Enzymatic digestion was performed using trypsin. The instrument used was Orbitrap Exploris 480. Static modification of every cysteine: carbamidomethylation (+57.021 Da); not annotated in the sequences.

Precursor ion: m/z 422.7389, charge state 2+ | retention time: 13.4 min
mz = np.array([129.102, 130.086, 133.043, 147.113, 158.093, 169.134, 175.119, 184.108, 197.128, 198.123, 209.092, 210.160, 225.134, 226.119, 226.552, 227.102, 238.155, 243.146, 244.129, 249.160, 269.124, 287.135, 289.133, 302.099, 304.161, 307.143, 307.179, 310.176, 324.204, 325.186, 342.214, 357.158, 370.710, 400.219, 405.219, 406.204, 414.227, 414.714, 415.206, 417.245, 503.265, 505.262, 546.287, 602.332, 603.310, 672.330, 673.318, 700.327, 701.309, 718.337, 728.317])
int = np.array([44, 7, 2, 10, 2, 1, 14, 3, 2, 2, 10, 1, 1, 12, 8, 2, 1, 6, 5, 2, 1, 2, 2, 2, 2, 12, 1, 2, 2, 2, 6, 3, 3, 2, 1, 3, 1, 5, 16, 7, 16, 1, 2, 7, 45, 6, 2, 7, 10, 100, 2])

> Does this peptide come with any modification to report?
Nope.

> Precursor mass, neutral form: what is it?
Neutral mass = 2 × (m/z − 1.00728) = 843.463 Da.

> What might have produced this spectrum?
NKVPVCK - confident

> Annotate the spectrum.
147.113 -> y1, 307.143 -> y2, 503.265 -> y4, 602.332 -> y5, 243.146 -> b2, 342.214 -> b3, 129.102 -> y1-18, 130.086 -> y1-17, 289.133 -> y2-18, 225.134 -> b2-18, 226.119 -> b2-17, 324.204 -> b3-18, 325.186 -> b3-17, 414.227 -> precursor-17^2, 357.158 -> int. PVC, 133.043 -> immonium C(cam)

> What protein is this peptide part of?
Multisubunit Na+/H+ antiporter, MnhG subunit (Ferpe_2020, H9UEX4), residues 92 to 98.